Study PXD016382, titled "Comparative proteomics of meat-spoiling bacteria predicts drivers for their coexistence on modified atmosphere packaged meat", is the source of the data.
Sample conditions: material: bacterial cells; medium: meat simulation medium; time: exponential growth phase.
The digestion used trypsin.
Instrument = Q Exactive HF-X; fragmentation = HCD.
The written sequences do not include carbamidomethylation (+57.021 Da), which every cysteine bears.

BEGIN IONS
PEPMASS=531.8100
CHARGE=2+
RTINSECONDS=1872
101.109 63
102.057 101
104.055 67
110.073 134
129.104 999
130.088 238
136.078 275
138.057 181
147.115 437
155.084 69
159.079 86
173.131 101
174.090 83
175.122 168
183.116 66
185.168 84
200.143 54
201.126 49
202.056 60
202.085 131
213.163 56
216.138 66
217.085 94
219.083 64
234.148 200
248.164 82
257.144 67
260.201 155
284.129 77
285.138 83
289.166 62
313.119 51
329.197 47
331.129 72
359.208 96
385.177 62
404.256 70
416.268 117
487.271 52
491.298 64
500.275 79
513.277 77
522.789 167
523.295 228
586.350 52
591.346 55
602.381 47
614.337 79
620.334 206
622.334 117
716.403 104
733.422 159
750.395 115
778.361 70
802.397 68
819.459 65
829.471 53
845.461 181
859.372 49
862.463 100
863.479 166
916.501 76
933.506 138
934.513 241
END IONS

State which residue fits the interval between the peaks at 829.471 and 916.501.
That is a gap of 87.030, so it matches serine (S) (residue mass 87.032).

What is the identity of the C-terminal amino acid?
Lysine, i.e. K.

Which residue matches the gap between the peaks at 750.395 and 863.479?
A gap of 113.084 fits leucine or isoleucine (L/I), residue mass 113.084.

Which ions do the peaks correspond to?
y1 +K (147.115), y2 +S (234.148), y6 (622.334), y7 +Q (750.395), y8 +L (863.479), y9 +A (934.513), b2 +KA (200.143), b8 (829.471), b9 +S (916.501), y1-H2O (129.104), y1-NH3 (130.088), y2-H2O (216.138), y8-H2O (845.461), b2-NH3 (183.116), a1 (101.109), precursor-NH3^2 (523.295), Imm-M (104.055)

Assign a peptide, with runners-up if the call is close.
  KALQMGSISK (near certain, 99%)

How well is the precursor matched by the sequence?
The deviation from the calculated m/z of 531.8024 is +14.2 ppm.

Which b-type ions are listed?
b2, b8 and b9.

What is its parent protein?
LytR family transcriptional regulator (CNY62_07020, A0A1D2LB03, Brochothrix thermosphacta), residues 245 to 254; number of other genes with the same peptide: 1.